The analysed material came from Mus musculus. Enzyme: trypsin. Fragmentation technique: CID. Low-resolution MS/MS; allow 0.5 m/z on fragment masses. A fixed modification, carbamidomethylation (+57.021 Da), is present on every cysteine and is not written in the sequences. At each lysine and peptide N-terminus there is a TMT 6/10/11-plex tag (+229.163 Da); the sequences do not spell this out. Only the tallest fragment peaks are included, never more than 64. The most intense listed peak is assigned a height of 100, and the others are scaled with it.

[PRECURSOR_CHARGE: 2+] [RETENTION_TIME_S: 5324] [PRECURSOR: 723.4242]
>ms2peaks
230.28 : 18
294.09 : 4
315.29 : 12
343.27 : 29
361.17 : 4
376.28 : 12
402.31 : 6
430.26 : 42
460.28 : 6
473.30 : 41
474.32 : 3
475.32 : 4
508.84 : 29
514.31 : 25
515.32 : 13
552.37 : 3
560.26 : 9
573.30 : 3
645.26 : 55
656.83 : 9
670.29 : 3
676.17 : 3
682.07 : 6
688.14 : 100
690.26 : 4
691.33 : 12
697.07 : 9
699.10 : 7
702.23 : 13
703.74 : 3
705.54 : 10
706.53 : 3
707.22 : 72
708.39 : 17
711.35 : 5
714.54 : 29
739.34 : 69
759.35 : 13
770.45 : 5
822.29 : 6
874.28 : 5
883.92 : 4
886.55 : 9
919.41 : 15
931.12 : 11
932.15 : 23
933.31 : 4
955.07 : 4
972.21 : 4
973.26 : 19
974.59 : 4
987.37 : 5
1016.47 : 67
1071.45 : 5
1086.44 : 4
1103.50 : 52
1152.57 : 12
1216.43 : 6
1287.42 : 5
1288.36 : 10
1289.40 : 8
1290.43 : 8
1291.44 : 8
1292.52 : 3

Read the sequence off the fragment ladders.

The precursor sits at m/z 723.4242 with charge 2+, so the neutral mass is 1444.834 Da.

y ladder as read from the C-terminus, with water plus a proton (19.018) as the base:
y1 376.28: +357.26 = K(+229.16)
y2 473.30: +97.02 = P
y3 560.26: +86.96 = S
y4 707.22: +146.96 = F
y5 822.29: +115.07 = D
y6 919.41: +97.12 = P
y7 1016.47: +97.06 = P
y8 1103.50: +87.03 = S
Last y ion to whole peptide (MH+): 342.34 = L/I with the terminal +229.16

b ladder, starting at 1.007 for a proton, read from the N-terminus:
b1 343.27: +342.26 = L/I with the terminal +229.16
b2 430.26: +86.99 = S
b? 739.34: +309.08 = unidentified residues
b? 886.55: +147.21 = F
From the last b ion to the whole peptide (MH+, less water): 541.28 = unidentified residues

The peptide in the match is ISPPDFSPK, at 1444.833 Da by calculation. Telling L from I takes more than these masses.

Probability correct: 0.99
Marked peaks: 376.28 y_1+, 473.30 y_2+, 560.26 y_3+, 707.22 y_4+, 822.29 y_5+, 919.41 y_6+, 460.28 y_6++, 1016.47 y_7+, 508.84 y_7++, 1103.50 y_8+, 552.37 y_8++, 343.27 b_1+, 430.26 b_2+, 739.34 b_5+, 886.55 b_6+, 690.26 y_4-NH3+, 1086.44 y_8-NH3+, 315.29 a_1+, 402.31 a_2+, 711.35 a_5+, 714.54 p-H2O++, 474.32 y_2+ isotope, 708.39 y_4+ isotope